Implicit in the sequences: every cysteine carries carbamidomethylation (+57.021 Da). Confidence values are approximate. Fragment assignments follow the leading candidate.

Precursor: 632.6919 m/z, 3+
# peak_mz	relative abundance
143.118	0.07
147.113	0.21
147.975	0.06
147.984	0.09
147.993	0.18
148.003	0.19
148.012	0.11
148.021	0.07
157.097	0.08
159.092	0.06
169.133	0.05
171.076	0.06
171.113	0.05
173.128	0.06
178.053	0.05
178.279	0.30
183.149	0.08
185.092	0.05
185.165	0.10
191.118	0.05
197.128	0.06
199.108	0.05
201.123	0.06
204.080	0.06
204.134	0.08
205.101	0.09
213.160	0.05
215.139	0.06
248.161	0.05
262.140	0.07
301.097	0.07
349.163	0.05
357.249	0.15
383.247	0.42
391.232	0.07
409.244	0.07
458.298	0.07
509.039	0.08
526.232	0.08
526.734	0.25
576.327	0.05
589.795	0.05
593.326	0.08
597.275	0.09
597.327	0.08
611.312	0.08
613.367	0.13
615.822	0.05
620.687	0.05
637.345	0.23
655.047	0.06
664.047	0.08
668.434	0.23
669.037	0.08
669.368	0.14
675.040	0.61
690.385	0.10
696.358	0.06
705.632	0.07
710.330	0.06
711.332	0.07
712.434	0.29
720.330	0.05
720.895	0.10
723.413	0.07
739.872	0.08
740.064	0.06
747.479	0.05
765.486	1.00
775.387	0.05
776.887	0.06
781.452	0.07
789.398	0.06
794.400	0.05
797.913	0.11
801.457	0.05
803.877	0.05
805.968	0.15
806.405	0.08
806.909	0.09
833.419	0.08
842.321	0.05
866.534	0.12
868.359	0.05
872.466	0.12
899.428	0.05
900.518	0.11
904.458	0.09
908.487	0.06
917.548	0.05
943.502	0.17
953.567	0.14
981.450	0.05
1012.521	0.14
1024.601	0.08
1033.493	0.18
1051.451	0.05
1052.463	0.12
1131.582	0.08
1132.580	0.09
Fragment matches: 147.11 [y(1)+], 357.25 [y(3)+], 383.25 [y(7)++], 409.24 [int TPPL], 458.30 [y(4)+], 613.37 [b(6)+], 668.43 [y(6)+], 712.43 [b(7)+], 747.48 [y(7)-H2O+], 765.49 [y(7)+], 866.53 [y(8)+], 872.47 [b(8)+], 943.50 [b(9)+], 953.57 [y(9)+], 1012.52 [b(10)-H2O+], 1024.60 [y(10)+], 1131.58 [b(11)+], 1132.58 [b(11)+ iso1]
Putative IDs:
  KLTVNGVCASTPPLTPIK	very strong, 99%
Modified residues: only the fixed ones | Chemical formula: C84H146N22O25S | Error: -0.6 ppm | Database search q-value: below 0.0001 | Measured neutral mass: 1895.054 Da | Stretches of unproven order: K1-G6, P13-L14, P16-I17

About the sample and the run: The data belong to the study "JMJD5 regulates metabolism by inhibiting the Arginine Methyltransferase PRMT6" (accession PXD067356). The study's record names Homo sapiens and Mus musculus. Sample conditions: genotype: JMJD5 wild type. The protease used was trypsin. Fragmentation by HCD; spectra measured on Orbitrap Fusion Lumos.